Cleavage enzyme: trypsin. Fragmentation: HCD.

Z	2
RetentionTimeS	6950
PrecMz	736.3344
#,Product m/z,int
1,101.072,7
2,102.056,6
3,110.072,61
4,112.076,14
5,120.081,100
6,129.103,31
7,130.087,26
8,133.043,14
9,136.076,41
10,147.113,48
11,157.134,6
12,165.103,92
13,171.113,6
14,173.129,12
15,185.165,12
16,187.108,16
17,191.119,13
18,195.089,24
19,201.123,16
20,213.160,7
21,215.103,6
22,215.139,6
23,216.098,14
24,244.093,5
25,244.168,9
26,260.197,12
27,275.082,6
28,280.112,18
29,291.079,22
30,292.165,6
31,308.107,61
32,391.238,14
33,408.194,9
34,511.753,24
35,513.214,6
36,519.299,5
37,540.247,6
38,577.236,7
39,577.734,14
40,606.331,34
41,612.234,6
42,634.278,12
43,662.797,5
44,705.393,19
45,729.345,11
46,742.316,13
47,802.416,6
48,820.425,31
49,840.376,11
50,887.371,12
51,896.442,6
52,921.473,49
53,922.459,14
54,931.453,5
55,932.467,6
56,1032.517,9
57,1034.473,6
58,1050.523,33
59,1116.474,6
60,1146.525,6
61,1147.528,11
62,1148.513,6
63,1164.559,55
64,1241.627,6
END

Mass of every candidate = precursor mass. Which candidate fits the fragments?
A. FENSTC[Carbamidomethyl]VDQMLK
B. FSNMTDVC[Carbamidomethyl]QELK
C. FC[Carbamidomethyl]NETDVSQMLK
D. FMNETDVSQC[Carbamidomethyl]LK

Best fit: C
Totals of matched b and y ions: 5 for A, 3 for B, 12 for C and 4 for D.

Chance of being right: 99%
Peaks accounted for: 147.113 [y1], 260.197 [y2], 391.238 [y3], 519.299 [y4], 606.331 [y5], 705.393 [y6], 820.425 [y7], 921.473 [y8], 1050.523 [y9], 1164.559 [y10], 662.797 [y11++], 308.107 [b2], 129.103 [y1-H2O], 130.087 [y1-NH3], 802.416 [y7-H2O], 1147.528 [y10-NH3], 280.112 [a2], 187.108 [internal-VS], 215.103 [internal-DV], 216.098 [internal-SQ], 244.093 [internal-NE], 275.082 [internal-C[Carbamidomethyl]N], 101.072 [Imm-Q], 102.056 [Imm-E], 120.081 [Imm-F], 133.043 [Imm-C(cam)]